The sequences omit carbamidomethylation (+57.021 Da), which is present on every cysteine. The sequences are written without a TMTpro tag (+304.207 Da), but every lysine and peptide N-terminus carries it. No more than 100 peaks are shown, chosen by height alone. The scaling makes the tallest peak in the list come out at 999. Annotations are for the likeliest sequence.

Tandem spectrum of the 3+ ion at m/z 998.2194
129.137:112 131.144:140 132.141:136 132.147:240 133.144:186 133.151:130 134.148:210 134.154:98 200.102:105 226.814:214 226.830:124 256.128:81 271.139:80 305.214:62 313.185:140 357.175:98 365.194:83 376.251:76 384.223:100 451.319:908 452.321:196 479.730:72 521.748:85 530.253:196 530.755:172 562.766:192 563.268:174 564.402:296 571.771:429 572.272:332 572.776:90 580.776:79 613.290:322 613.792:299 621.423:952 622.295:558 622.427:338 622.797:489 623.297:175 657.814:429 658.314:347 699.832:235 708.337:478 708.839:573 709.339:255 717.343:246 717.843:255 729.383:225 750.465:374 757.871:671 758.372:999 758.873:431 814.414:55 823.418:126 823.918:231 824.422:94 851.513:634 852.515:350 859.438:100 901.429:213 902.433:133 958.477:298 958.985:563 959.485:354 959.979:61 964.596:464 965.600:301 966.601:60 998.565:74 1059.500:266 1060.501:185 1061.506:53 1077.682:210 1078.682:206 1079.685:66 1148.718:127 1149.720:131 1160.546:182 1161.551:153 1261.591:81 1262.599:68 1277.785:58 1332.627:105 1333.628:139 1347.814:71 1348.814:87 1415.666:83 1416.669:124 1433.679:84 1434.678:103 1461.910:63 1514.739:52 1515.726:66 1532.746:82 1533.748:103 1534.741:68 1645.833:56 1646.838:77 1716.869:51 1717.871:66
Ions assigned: {"451.32": "y1 +K", "564.40": "y2 +L", "621.42": "y3 +G", "750.47": "y4 +E", "851.51": "y5 +T", "964.60": "y6 +I", "1077.68": "y7 +I", "1148.72": "y8 +A", "1347.81": "y10 +AQ", "376.25": "b1 +A", "729.38": "b5", "901.43": "b7 +GD", "1059.50": "b9 +GT", "1160.55": "b10 +T", "1261.59": "b11 +T", "1332.63": "b12 +A", "1433.68": "b13 +T", "1532.75": "b14 +V", "1645.83": "b15 +L", "1716.87": "b16 +A", "1415.67": "b13-H2O", "1514.74": "b14-H2O", "1515.73": "b14-NH3", "200.10": "AAG internal", "271.14": "AQA internal", "313.19": "LAQ internal", "384.22": "LAQA internal", "305.21": "whole tag", "129.14": "reporter ion", "131.14": "reporter ion", "132.14": "reporter ion", "132.15": "reporter ion", "133.14": "reporter ion", "133.15": "reporter ion", "134.15": "reporter ion", "134.15": "reporter ion", "452.32": "y1 isotope", "622.43": "y3 isotope", "852.52": "y5 isotope", "902.43": "b7 isotope", "965.60": "y6 isotope", "966.60": "y6 2nd isotope", "1060.50": "b9 isotope", "1061.51": "b9 2nd isotope", "1078.68": "y7 isotope", "1079.69": "y7 2nd isotope", "1149.72": "y8 isotope", "1161.55": "b10 isotope", "1262.60": "b11 isotope", "1333.63": "b12 isotope", "1348.81": "y10 isotope", "1416.67": "b13-H2O isotope", "1434.68": "b13 isotope", "1533.75": "b14 isotope", "1534.74": "b14 2nd isotope", "1646.84": "b15 isotope", "1717.87": "b16 isotope"}
Top candidate: AND[Dehydrated]AAGDGTTTATVLAQAIITEGLK
Estimated probability: 0.85
Mods: dehydration on D3
Monoisotopic mass: 2991.6374 Da
Share of listed intensity explained: 48%
Bond coverage: 19 of 24

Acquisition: Proteins were digested with trypsin. Run on Orbitrap Fusion Lumos.